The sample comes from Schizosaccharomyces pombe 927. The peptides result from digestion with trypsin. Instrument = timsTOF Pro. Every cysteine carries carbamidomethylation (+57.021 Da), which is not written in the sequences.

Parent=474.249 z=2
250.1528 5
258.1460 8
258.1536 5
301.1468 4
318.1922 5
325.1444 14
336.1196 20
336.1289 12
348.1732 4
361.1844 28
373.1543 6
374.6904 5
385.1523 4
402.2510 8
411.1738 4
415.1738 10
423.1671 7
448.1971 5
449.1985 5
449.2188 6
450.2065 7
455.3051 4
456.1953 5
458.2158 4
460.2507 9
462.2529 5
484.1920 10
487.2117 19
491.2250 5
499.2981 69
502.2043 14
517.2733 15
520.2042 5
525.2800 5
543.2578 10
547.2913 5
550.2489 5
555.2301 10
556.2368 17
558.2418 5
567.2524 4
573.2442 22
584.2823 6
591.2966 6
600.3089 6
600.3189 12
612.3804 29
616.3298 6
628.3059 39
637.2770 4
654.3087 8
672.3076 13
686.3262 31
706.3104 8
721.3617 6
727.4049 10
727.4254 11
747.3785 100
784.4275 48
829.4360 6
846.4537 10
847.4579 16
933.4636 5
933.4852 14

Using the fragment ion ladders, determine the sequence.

With a charge of 2+, the precursor at m/z 474.249 amounts to 946.483 Da as a neutral molecule.

y series read C-terminus first; origin at water plus a proton (19.018):
y? 402.2510: +383.2332 = a gap, left open
y? 499.2981: +97.0471 = P
y? 612.3804: +113.0823 = L/I
y? 727.4049: +115.0245 = D
y? 784.4275: +57.0226 = G
Step from the last y ion to MH+: 163.06 = Y

b series, read from the N-terminus, starting from a proton (1.007):
b? 336.1196: +335.1123 = a gap, left open
b? 449.1985: +113.0789 = L/I

What the steps support is YGDLP(383.2332 Da); they leave the rest open. L = Leu or Ile.

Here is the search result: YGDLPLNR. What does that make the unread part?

383.2332 Da is LNR, whose residues add up to 383.228.
Whole peptide: calculated 946.487 Da, measured 946.483.

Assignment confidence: 0.99
Assignments: 250.1528 is y4²⁺, 336.1196 is b3, 402.2510 is y3, 449.1985 is b4, 499.2981 is y4, 612.3804 is y5, 727.4049 is y6, 784.4275 is y7